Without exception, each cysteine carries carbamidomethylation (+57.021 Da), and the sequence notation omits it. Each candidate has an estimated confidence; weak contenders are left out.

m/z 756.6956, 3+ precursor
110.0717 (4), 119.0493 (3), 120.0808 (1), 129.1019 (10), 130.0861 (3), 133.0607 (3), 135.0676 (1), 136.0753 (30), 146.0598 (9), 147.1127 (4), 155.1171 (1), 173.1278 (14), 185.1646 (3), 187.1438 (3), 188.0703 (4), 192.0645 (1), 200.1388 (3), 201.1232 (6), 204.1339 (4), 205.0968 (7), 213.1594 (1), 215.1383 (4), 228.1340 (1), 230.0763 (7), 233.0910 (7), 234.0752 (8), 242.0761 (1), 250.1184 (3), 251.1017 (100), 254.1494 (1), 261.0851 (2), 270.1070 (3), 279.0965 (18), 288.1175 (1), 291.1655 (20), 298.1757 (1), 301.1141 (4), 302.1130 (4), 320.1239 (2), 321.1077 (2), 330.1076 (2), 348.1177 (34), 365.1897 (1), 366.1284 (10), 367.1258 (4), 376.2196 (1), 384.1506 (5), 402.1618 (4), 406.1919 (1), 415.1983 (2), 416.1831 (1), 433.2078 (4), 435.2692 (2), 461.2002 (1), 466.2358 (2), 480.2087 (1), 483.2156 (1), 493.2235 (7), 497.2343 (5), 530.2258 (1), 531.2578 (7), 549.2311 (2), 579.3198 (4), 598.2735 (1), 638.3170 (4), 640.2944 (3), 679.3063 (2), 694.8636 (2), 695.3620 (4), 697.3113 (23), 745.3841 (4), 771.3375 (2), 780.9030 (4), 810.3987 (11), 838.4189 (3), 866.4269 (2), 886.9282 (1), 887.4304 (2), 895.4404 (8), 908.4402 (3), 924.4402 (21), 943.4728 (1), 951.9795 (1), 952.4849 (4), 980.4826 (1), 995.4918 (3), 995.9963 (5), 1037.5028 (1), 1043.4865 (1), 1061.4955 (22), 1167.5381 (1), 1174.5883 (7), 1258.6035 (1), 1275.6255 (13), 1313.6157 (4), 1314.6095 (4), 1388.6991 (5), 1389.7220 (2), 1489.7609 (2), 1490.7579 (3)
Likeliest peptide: N(deam)YSLNDATITLHNIGFSDSGK (prob. 99%)
PTMs: deamidation on N1
Elemental formula: C98H150N26O36
Monoisotopic mass: 2267.0706 Da
Precursor error: -2.5 ppm
Intensity explained: 80%
Cleavages seen: 19 of 20
From protein: Nectin-3 (NECTIN3, Q9NQS3)
Observed mass: 2267.065 Da
Order not fixed by the main ion series: N1-Y2
Fragment annotation: immonium H = 110.0717 | immonium F = 120.0808 | y1-H2O = 129.1019 | y1-NH3 = 130.0861 | immonium Y = 136.0753 | y1 = 147.1127 | internal-SL-CO = 173.1278 | internal-TI-CO = 187.1438 | internal-LN-CO = 200.1388 | internal-SL = 201.1232 | y2 = 204.1339 | internal-GF = 205.0968 | internal-TI = 215.1383 | internal-LN = 228.1340 | internal-ND = 230.0763 | a2 = 251.1017 | b2-H2O = 261.0851 | internal-DAT-H2O = 270.1070 | b2 = 279.0965 | internal-DAT = 288.1175 | y3 = 291.1655 | internal-NDA = 301.1141 | b3-H2O = 348.1177 | internal-LHN = 365.1897 | b3 = 366.1284 | internal-NDAT = 402.1618 | y4 = 406.1919 | b4-H2O = 461.2002 | y5 = 493.2235 | y10²⁺ = 531.2578 | y12²⁺ = 638.3170 | y6 = 640.2944 | y7-H2O = 679.3063 | y13²⁺ = 694.8636 | y13²⁺ 13C = 695.3620 | y7 = 697.3113 | y14²⁺ = 745.3841 | y15²⁺ = 780.9030 | y8 = 810.3987 | y16²⁺ = 838.4189 | y17-NH3²⁺ = 886.9282 | y17-NH3²⁺ 13C = 887.4304 | y17²⁺ = 895.4404 | y9 = 924.4402 | y18-NH3²⁺ = 943.4728 | y18²⁺ = 951.9795 | y19²⁺ = 995.4918 | y19²⁺ 13C = 995.9963 | y10-H2O = 1043.4865 | y10 = 1061.4955 | y11 = 1174.5883 | y12-NH3 = 1258.6035 | y12 = 1275.6255 | y13 = 1388.6991 | y14 = 1489.7609 | y14 13C = 1490.7579

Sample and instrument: The sample is from Homo sapiens. The peptides result from digestion with trypsin. Note that fragmentation was by HCD.